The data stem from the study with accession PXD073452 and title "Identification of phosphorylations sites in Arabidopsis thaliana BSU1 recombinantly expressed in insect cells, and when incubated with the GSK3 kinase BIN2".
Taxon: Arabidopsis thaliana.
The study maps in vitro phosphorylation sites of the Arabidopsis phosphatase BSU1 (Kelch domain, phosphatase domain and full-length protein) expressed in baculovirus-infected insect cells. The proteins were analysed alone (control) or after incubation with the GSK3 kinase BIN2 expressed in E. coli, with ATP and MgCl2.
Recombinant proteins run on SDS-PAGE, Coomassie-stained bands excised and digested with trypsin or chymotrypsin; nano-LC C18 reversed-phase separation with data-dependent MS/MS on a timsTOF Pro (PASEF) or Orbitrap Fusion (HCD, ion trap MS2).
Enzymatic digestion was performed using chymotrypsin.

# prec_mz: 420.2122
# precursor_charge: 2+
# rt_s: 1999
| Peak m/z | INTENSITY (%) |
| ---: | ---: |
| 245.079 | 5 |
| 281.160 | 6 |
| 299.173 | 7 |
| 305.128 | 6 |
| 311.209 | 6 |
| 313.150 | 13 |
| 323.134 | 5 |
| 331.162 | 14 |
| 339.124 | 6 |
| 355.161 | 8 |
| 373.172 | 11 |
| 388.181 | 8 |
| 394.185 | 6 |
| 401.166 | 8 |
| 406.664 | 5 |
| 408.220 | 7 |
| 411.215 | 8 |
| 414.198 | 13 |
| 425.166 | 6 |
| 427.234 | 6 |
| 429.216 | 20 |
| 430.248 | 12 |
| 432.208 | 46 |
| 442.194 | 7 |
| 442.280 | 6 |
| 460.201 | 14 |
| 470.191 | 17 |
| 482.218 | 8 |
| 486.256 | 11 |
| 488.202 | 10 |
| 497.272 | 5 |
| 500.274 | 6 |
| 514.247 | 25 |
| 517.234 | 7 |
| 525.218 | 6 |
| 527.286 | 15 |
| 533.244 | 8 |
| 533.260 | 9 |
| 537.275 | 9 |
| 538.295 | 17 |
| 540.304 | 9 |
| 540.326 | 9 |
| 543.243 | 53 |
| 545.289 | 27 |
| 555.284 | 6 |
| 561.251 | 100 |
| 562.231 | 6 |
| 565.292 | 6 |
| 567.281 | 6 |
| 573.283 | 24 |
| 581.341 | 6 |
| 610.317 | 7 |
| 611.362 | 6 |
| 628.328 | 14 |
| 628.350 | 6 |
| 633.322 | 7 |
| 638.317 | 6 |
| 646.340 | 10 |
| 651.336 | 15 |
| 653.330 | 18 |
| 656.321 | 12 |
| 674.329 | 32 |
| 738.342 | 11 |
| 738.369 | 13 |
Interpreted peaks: 651.336 is y5; 738.369 is y6; 432.208 is b4; 561.251 is b5; 674.329 is b6; 633.322 is y5-H2O; 299.173 is b3-H2O; 414.198 is b4-H2O; 543.243 is b5-H2O; 656.321 is b6-H2O; 533.260 is a5; 646.340 is a6; 313.150 is int. SKD-H2O; 331.162 is int. SKD; 355.161 is int. KDE-H2O; 373.172 is int. KDE; 460.201 is int. SKDE; 486.256 is int. KDEL
Peptide matches:
1. TSKDELF (0.99)
Modifications: none | Monoisotopic mass: 838.4072 Da | Bonds covered: 5 of 6 | Precursor neutral mass: 838.410 Da | Cleavage: one end was not made by the enzyme